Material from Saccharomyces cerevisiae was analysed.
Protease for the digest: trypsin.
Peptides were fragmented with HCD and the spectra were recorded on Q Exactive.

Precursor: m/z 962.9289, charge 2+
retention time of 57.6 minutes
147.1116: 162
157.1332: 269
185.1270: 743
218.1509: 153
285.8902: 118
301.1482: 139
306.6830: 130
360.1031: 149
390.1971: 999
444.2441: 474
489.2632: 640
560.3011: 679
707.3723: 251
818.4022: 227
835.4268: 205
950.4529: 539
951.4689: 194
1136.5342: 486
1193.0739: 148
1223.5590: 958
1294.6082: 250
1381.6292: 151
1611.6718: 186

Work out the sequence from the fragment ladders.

The precursor at m/z 962.9289 with charge 2+ has a neutral mass of 1923.843 Da.

The y ions, taken from the C-terminus, build up from water plus a proton (19.018):
y1 147.1116: +128.0938 = K
y3 390.1971: +243.0855 = a mass that would fit D + Q, or E + N, or G + W
y4 489.2632: +99.0661 = V
y5 560.3011: +71.0379 = A
y6 707.3723: +147.0712 = F
y7 835.4268: +128.0545 = Q
y8 950.4529: +115.0261 = D
y9 1136.5342: +186.0813 = W
y10 1223.5590: +87.0248 = S
y11 1294.6082: +71.0492 = A
y12 1381.6292: +87.0210 = S
y14 1611.6718: +230.0426 = perhaps D + D
MH+ exceeds the last y ion by 313.18, corresponding to a stretch of undetermined residues

Reading, N- to C-terminus: [gap 313.18][gap 230.0426]SASWDQFAV[gap 243.0855]K (unresolved stretches are given as masses).

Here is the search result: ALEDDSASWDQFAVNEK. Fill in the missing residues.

313.18 = ALE (calculated 313.164)
230.0426 = DD (calculated 230.054)
243.0855 = NE (calculated 243.086)
Peptide mass: 1923.849 Da (calculated).

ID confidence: very high, 99%
Marked peaks:
- 147.1116: y1
- 157.1332: a2
- 185.1270: b2
- 360.1031: internal EDD
- 390.1971: y3
- 489.2632: y4
- 560.3011: y5
- 707.3723: y6
- 818.4022: y7-NH3
- 835.4268: y7
- 950.4529: y8
- 1136.5342: y9
- 1223.5590: y10
- 1294.6082: y11
- 1381.6292: y12
- 1611.6718: y14